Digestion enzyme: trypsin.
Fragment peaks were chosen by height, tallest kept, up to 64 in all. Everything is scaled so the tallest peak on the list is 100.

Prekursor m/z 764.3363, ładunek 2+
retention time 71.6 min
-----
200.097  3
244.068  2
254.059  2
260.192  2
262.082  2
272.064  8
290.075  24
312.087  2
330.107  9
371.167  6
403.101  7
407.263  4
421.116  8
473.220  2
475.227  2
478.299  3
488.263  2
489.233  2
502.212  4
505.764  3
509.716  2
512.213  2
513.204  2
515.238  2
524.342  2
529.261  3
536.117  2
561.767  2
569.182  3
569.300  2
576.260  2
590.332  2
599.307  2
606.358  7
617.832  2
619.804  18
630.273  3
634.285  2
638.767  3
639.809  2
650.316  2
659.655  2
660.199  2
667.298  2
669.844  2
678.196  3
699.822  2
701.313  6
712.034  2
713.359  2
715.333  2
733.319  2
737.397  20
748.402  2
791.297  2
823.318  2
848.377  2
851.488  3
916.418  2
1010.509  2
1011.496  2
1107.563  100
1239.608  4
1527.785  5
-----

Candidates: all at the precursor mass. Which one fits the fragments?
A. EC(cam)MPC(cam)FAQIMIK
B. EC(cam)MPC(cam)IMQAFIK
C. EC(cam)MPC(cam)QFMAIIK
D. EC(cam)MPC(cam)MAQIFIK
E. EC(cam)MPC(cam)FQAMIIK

B (EC(cam)MPC(cam)IMQAFIK). Counting the matched b and y ions gives 9 for A, 14 for B, 9 for C, 10 for D and 9 for E.

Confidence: 99%
Fragment assignments:
* 1107.563 = y9
* 290.075 = b2
* 737.397 = y6
* 619.804 = y10(2+)
* 272.064 = b2-H2O
* 421.116 = b3
* 403.101 = b3-H2O
* 606.358 = y5
* 407.263 = y3
* 502.212 = MPC(cam)I internal
* 505.764 = y8(2+)
* 478.299 = y4
* 678.196 = b5
* 630.273 = PC(cam)IMQ internal
* 699.822 = y11(2+)
* 791.297 = b6
* 660.199 = b5-H2O
* 262.082 = a2
* 1010.509 = y8
* 260.192 = y2